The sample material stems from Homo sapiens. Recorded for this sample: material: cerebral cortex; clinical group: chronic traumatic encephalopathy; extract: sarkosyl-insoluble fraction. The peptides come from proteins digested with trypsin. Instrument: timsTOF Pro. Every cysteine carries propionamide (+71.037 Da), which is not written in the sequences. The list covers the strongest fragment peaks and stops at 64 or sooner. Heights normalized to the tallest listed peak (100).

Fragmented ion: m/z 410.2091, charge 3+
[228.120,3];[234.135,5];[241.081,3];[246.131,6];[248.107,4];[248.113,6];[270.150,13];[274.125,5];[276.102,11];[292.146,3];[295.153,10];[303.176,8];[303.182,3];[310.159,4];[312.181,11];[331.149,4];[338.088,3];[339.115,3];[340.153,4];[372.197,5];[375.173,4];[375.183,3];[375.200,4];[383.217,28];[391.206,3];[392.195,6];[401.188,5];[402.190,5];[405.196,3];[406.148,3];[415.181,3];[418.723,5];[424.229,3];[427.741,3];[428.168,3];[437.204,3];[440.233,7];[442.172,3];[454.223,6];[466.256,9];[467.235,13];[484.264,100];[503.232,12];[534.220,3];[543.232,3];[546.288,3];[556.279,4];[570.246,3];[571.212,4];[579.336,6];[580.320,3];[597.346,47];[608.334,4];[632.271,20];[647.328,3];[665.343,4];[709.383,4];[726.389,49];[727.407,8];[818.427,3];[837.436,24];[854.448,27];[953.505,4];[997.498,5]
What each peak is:
a2+	248.11
internal CV	274.13
b2+	276.10
y2-NH3+	295.15
y2+	312.18
b3+	375.17
y3+	383.22
y7-H2O++	418.72
y4-H2O+	466.26
y4-NH3+	467.24
y4+	484.26
b4+	503.23
y5-H2O+	579.34
y5-NH3+	580.32
y5+	597.35
b5+	632.27
y6+	726.39
y7-NH3+	837.44
y7+	854.45
y8+	953.51
Candidate: TCVQEITAHR (confidence 0.99)
Modifications: only the fixed ones
Chemical formula: C50H85N17O17S
Monoisotopic mass: 1227.6030 Da
Precursor mass error: +2.0 ppm
Intensity explained: 68%
Backbone bonds with an ion: 7 of 9
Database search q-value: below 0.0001
Residues the ladder does not order: T1-C2, H9-R10